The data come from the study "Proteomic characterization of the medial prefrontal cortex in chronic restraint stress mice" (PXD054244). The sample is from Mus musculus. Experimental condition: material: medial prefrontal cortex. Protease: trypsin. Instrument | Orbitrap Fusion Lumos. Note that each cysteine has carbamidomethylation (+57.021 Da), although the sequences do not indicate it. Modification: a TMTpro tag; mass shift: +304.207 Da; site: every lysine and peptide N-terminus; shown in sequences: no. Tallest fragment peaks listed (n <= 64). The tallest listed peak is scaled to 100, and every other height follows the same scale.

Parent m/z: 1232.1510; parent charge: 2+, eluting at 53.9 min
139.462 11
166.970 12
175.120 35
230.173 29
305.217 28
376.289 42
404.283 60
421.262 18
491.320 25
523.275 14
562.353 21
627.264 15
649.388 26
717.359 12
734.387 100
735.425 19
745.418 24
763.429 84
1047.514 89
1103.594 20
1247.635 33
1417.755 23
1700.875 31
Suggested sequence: VSASNPWGISLPSEPSEFVR (confidence 0.99)
Formula: C105[13C]7H172N26[15N]2O34 | Error: +4.4 ppm | Share of listed intensity explained: 89% | Neutral mass: 2462.287 Da | Order taken from the database: P6-W7, S10-L11, P12-E14, P15-E17, F18-V19
Fragment annotation:
139.462 11 unknown
166.970 12 unknown
175.120 35 y1
230.173 29 unknown
305.217 28 tag ion
376.289 42 a1
404.283 60 b1
421.262 18 y3
491.320 25 b2
523.275 14 unknown
562.353 21 b3
627.264 15 internal PSEPSE
649.388 26 b4
717.359 12 y6-NH3
734.387 100 y6
735.425 19 unknown
745.418 24 b5-H2O
763.429 84 b5
1047.514 89 y9
1103.594 20 b8
1247.635 33 y11
1417.755 23 y13
1700.875 31 y15